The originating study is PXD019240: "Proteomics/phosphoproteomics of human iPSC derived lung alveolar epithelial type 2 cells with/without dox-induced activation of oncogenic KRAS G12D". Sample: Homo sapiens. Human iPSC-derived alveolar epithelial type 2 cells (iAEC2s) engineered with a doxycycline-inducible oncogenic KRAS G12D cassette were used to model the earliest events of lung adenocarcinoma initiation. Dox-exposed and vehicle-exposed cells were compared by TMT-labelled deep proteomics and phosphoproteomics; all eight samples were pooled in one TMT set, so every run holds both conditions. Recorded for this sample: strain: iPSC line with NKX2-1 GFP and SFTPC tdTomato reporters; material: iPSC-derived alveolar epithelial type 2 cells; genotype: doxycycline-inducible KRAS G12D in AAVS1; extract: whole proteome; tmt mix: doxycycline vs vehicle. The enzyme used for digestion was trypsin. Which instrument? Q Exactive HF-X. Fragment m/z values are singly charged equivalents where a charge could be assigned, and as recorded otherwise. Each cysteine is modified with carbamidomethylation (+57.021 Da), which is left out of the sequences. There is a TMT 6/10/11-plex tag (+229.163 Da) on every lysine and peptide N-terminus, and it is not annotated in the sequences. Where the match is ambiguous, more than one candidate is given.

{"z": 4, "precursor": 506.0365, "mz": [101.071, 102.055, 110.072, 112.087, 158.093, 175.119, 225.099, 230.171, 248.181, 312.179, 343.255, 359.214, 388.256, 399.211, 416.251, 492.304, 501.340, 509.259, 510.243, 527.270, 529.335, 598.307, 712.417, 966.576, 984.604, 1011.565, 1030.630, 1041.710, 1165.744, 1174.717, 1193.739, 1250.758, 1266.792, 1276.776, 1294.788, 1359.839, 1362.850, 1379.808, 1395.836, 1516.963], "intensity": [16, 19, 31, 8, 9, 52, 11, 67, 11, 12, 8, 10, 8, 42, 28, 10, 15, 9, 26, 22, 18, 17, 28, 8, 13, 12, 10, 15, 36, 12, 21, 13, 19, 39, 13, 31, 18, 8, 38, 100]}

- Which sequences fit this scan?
  WLQGLRPLTEAQSHR (prob. 99%)

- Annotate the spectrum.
  tag ion 230.171 | y1+ 175.119 | y3+ 399.211 | b9-H2O+ 1276.776 | a8+ 1165.744 | imm(H) 110.072 | b10++ 712.417 | b1+ 416.251 | y4-NH3+ 510.243 | y4+ 527.270 | b8+ 1193.739 | imm(E) 102.055 | a9+ 1266.792 | b2+ 529.335 | y5+ 598.307 | imm(Q) 101.071 | a2+ 501.340 | b9+ 1294.788 | y2+ 312.179 | int. SH 225.099 | b6++ 492.304 | y4-H2O+ 509.259 | y1-NH3+ 158.093 | a1+ 388.256 | b6-NH3+ 966.576 | imm(R-NH3) 112.087

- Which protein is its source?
  Ral guanine nucleotide dissociation stimulator-like 2 (RGL2, O15211), residues 491 to 505.

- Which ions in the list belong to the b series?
  b1, b2, b6, b8, b9 and b10.

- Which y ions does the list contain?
  y1, y2, y3, y4 and y5.

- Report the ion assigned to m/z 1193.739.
  m/z 1193.739 is labelled b8+, which refers to the first 8 residues (WLQGLRPL), charge 1+.